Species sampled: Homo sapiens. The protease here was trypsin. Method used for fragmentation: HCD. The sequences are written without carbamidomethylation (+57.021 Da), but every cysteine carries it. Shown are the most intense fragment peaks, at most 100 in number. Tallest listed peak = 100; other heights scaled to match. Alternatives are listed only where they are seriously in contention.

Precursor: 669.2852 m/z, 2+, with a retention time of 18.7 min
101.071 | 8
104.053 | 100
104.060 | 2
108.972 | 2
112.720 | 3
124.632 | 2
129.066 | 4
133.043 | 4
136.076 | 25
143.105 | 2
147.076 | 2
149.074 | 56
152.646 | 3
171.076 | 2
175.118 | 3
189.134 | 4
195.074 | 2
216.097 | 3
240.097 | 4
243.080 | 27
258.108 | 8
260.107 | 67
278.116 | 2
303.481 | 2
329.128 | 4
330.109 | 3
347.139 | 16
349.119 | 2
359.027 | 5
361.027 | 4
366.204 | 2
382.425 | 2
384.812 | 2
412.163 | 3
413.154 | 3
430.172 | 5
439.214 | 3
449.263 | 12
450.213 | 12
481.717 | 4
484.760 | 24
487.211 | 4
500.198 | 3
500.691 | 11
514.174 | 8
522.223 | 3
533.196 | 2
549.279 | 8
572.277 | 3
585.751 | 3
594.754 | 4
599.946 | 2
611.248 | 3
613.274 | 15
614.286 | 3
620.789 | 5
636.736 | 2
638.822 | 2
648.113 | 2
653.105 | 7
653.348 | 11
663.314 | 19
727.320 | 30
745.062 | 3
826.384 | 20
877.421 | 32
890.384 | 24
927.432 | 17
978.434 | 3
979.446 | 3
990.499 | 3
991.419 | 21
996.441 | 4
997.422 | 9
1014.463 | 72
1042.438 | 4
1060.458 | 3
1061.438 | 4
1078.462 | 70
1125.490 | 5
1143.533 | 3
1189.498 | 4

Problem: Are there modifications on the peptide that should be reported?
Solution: Yes; oxidation on M9 and methylation on R10.

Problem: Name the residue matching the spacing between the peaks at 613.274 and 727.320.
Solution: Gap: 114.046 | Match: asparagine (N) | Residue mass: 114.043

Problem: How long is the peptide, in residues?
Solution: Length: 10 residues.

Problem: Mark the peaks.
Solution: y1 +R[+14.0157] (189.134); y3 +NM[+15.9949] (450.213); y4 +Y (613.274); y5 +N (727.320); y6 +Y (890.384); y7 +T (991.419); y8 +S (1078.462); b2 +MQ (260.107); b3 +S (347.139); b5 +TY (611.248); y4-CH4SO (549.279); y6-CH4SO (826.384); y7-CH4SO (927.432); y7-H2O^2 (487.211); y8-CH4SO (1014.463); y8-H2O (1060.458); y8-NH3 (1061.438); y9-NH3 (1189.498); y9-H2O^2 (594.754); b2-NH3 (243.080); b3-H2O (329.128); b3-NH3 (330.109); b4-H2O (430.172); int QS (216.097); int YN (278.116); imm. Q (101.071); imm. M (104.053); imm. Y (136.076)

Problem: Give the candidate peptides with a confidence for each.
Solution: MQSTYNYNM[+15.9949]R[+14.0157]
How sure: 99%